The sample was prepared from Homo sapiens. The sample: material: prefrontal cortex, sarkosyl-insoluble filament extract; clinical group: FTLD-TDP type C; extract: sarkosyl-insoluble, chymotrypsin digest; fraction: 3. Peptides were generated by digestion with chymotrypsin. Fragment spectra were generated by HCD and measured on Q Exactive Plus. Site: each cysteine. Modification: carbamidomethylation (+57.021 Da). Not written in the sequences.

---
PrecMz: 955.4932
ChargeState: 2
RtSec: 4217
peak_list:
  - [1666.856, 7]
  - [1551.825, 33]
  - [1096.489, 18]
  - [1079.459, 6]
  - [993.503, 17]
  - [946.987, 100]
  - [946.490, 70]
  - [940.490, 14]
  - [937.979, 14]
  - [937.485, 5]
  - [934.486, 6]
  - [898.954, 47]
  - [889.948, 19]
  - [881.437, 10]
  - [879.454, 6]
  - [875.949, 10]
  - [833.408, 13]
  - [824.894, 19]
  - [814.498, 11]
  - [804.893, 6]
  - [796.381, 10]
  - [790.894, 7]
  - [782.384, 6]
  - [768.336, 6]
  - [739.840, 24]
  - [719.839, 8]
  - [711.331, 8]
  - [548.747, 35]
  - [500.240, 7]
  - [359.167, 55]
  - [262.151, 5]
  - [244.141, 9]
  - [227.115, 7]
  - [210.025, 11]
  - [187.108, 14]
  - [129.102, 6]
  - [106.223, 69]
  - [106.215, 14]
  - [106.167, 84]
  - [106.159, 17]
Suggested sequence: SRDSQGHGRDLSAAGIGLL, 90%
Mods: none; Mass error: -2.5 ppm; Cleavages seen: 8 of 18; Source protein: Matrin-3 (MATR3, P43243); Observed mass: 1908.972 Da
Fragment matches:
* 814.50 = y9
* 1551.83 = y16
* 1666.86 = y17
* 244.14 = b2
* 359.17 = b3
* 768.34 = b7
* 1096.49 = b10
* 548.75 = b10(2+)
* 719.84 = b14(2+)
* 804.89 = b16(2+)
* 833.41 = b17(2+)
* 889.95 = b18(2+)
* 227.12 = b2-NH3
* 1079.46 = b10-NH3
* 711.33 = b14-NH3(2+)
* 739.84 = b15-NH3(2+)
* 796.38 = b16-NH3(2+)
* 824.89 = b17-NH3(2+)
* 881.44 = b18-NH3(2+)
* 946.49 = precursor-H2O(2+)
* 946.99 = precursor-NH3(2+)